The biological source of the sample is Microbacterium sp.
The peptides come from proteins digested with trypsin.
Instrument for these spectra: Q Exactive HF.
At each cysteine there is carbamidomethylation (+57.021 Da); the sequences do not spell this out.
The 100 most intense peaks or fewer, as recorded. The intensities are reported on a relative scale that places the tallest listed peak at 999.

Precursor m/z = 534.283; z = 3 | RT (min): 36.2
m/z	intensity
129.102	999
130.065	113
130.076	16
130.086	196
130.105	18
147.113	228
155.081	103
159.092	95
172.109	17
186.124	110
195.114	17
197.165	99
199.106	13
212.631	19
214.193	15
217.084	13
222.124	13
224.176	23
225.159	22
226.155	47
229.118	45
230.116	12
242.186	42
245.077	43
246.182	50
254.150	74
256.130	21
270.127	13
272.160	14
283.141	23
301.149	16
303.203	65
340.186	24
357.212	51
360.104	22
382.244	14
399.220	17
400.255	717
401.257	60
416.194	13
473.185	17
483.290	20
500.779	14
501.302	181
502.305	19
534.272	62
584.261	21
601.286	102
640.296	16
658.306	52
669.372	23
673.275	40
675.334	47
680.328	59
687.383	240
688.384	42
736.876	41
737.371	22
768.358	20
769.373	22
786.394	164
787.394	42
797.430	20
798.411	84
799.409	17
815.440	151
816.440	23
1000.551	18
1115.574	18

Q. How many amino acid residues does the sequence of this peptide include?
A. 14 residues in total.

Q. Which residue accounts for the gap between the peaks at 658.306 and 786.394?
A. The distance between the peaks is 128.088, which fits the residue mass of lysine (K), 128.095.

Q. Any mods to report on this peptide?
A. No.

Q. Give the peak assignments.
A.
y(1)-18 129.102
y(1)-17 130.086
y(1) 147.113
int PG 155.081
immonium W 159.092
int GK 186.124
int TP 199.106
a(2) 214.193
b(2)-18 224.176
b(2)-17 225.159
int LD 229.118
b(2) 242.186
int DE 245.077
y(2) 246.182
int PGV 254.150
int TPG 256.130
b(5)(2+) 301.149
y(3) 303.203
b(3)-17 340.186
b(3) 357.212
int DED 360.104
y(4)-18 382.244
y(7)-18(2+) 399.220
y(4) 400.255
y(4) iso1 401.257
int QWT 416.194
int LDED 473.185
y(5)-18 483.290
y(9)(2+) 500.779
y(5) 501.302
y(5) iso1 502.305
b(5)-17 584.261
b(5) 601.286
b(6)-18 640.296
b(6) 658.306
y(6)-18 669.372
y(12)(2+) 680.328
y(6) 687.383
y(6) iso1 688.384
y(13)(2+) 736.876
y(13)(2+) iso1 737.371
b(7)-17 769.373
b(7) 786.394
b(7) iso1 787.394
y(7)-18 797.430
y(7)-17 798.411
y(7)-17 iso1 799.409
y(7) 815.440
y(7) iso1 816.440
y(9) 1000.551
y(10) 1115.574

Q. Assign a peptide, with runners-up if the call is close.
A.
1) KLDEDGKQWTPGVK (confident, 99%)

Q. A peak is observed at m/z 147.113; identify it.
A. The signal at m/z 147.113 corresponds to y(1), namely the last residue (K), charge 1+.

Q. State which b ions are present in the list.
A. b2, b3, b5, b6 and b7.

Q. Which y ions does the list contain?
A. y1, y2, y3, y4, y5, y6, y7, y9, y10, y12 and y13.

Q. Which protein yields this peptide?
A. L-glutamate gamma-semialdehyde dehydrogenase (MLI01_22490, A0A4Y4BAM9, Microbacterium maritypicum), residues 828 to 841; it is shared, with other genes numbering 3.